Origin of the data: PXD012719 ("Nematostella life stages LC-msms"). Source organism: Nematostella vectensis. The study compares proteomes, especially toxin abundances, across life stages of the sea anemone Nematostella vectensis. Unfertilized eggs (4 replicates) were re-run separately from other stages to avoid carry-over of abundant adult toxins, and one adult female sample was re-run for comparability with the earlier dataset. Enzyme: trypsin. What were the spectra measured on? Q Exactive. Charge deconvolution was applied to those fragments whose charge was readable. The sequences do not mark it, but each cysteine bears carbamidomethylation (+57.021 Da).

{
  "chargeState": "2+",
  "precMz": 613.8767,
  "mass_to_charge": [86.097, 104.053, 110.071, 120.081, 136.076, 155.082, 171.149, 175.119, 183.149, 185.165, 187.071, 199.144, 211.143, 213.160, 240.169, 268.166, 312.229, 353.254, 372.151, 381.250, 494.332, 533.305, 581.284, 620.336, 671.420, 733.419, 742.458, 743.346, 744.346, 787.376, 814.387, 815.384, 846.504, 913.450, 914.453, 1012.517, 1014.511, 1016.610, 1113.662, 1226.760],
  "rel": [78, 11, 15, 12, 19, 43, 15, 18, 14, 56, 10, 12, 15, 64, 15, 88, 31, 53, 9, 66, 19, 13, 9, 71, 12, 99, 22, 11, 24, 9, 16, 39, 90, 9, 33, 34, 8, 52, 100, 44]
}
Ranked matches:
1. IPGIIISASSIR [confident, 99%]
Modifications: none
Formula: C55H99N15O16
Calculated mass: 1225.7394 Da
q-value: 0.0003
From protein: DNA replication licensing factor MCM5 (NEMVEDRAFT_v1g238608, A7RIT1)
Species: Nematostella vectensis
Observed mass: 1225.739 Da
Stretches of unproven order: A8-I11
Assignments:
1113.66  y11+
733.42  y7+
846.50  y8+
268.17  b3+
86.10  L/I immonium
620.34  y6+
381.25  b4+
353.25  a4+
1016.61  y10+
155.08  int. PG
494.33  b5+
175.12  y1+
240.17  a3+
211.14  b2+
183.15  a2+
533.31  y5+